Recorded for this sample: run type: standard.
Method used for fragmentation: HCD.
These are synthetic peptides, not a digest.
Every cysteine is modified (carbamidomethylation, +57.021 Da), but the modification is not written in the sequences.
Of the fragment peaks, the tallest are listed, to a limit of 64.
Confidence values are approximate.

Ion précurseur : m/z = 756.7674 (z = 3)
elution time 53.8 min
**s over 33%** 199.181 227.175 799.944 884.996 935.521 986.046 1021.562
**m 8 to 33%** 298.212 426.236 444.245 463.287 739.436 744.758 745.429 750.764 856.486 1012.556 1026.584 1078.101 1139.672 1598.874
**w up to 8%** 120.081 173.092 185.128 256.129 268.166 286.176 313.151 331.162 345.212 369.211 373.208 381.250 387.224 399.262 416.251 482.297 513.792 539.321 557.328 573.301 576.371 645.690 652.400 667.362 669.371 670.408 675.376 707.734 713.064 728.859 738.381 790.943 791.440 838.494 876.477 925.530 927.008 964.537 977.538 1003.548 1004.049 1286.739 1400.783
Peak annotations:
| m/z | ion |
|---|---|
| 120.081 | imm. F |
| 173.092 | AT internal |
| 185.128 | LA internal |
| 199.181 | a2 |
| 227.175 | b2 |
| 268.166 | GLP internal |
| 286.176 | LAT internal |
| 298.212 | b3 |
| 313.151 | PTN internal |
| 331.162 | ATTG internal |
| 369.211 | TGLP internal |
| 373.208 | TTGL internal |
| 381.250 | b4-H2O |
| 387.224 | LATT internal |
| 399.262 | b4 |
| 426.236 | LPTN internal |
| 463.287 | y4 |
| 482.297 | b5-H2O |
| 513.792 | y9++ |
| 539.321 | b6-H2O |
| 557.328 | b6 |
| 573.301 | PTNFL internal |
| 576.371 | y5 |
| 652.400 | b7-H2O |
| 670.408 | b7 |
| 739.436 | y6 |
| 750.764 | parent-H2O+++ |
| 790.943 | y14-H2O++ |
| 791.440 | y14-NH3++ |
| 799.944 | y14++ |
| 838.494 | y7 |
| 856.486 | y15++ |
| 876.477 | y16-NH3++ |
| 884.996 | y16++ |
| 925.530 | y8 |
| 927.008 | y17-NH3++ |
| 935.521 | y17++ |
| 964.537 | b10-H2O |
| 977.538 | y18-NH3++ |
| 986.046 | y18++ |
| 1012.556 | y19-H2O++ |
| 1021.562 | y19++ |
| 1026.584 | y9 |
| 1078.101 | y20++ |
| 1139.672 | y10 |
| 1286.739 | y11 |
| 1400.783 | y12 |
| 1598.874 | y14 |
Suggested sequence: ILATTGLPTNFLTSVYLSTKK (99%)
Intensity explained: 90% | Bonds covered: 16 of 20 | Neutral mass: 2267.280 Da | Order taken from the database: P8-T9, S18-K21